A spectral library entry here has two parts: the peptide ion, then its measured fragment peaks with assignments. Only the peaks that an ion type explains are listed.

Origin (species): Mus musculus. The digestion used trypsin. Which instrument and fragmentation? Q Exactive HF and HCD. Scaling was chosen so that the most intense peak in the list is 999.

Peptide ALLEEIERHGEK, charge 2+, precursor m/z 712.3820
#1 110.072 174 <imm. H>
#2 129.102 270 <y1-H2O+>
#3 130.087 226 <y1-NH3+>
#4 147.113 387 <y1+>
#5 157.134 711 <a2+>
#6 185.128 999 <b2+>
#7 215.139 117 <int(LE-CO)>
#8 243.134 253 <int(LE)>
#9 258.145 117 <y2-H2O+>
#10 276.156 88 <y2+>
#11 298.212 320 <b3+>
#12 333.177 310 <y3+>
#13 372.176 132 <int(LEE)>
#14 427.259 89 <b4+>
#15 470.238 195 <y4+>
#16 499.257 138 <y8++>
#17 554.773 75 <y9-H2O++>
#18 555.271 77 <y9-NH3++>
#19 556.293 146 <b5+>
#20 563.775 251 <y9++>
#21 574.812 60 <b10++>
#22 611.312 150 <y10-H2O++>
#23 620.321 892 <y10++>
#24 626.340 287 <y5+>
#25 639.328 370 <b11++>
#26 676.863 264 <y11++>
#27 703.374 433 <prec-H2O++>
#28 703.873 448 <prec-NH3++>
#29 755.380 367 <y6+>
#30 868.465 447 <y7+>
#31 954.526 219 <b8+>
#32 979.496 93 <y8-H2O+>
#33 997.508 490 <y8+>
#34 1108.534 90 <y9-H2O+>
#35 1109.521 80 <y9-NH3+>
#36 1126.547 604 <y9+>
#37 1148.615 83 <b10+>
#38 1239.634 405 <y10+>
#39 1277.658 65 <b11+>
ID confidence: confident, 99%

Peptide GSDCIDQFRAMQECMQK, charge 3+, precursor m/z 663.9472
#1 101.071 369 <imm. Q>
#2 102.055 309 <imm. E>
#3 104.053 191 <imm. M>
#4 117.066 406 <a2+>
#5 120.081 448 <imm. F>
#6 127.050 214 <b2-H2O+>
#7 129.102 999 <y1-H2O+>
#8 130.086 415 <y1-NH3+>
#9 145.061 409 <b2+>
#10 147.113 846 <y1+>
#11 242.077 360 <b3-H2O+>
#12 257.163 142 <y2-H2O+>
#13 258.146 312 <y2-NH3+>
#14 260.089 152 <b3+>
#15 275.172 140 <y2+>
#16 363.096 247 <b4+>
#17 509.223 184 <y4+>
#18 636.288 202 <y10++>
#19 691.811 157 <y11-NH3++>
#20 700.315 430 <y11++>
#21 749.329 148 <y12-NH3++>
#22 757.831 800 <y12++>
#23 814.370 338 <y13++>
#24 865.877 571 <y14++>
#25 923.388 434 <y15++>
#26 1022.421 161 <b9+>
ID confidence: confident, 99%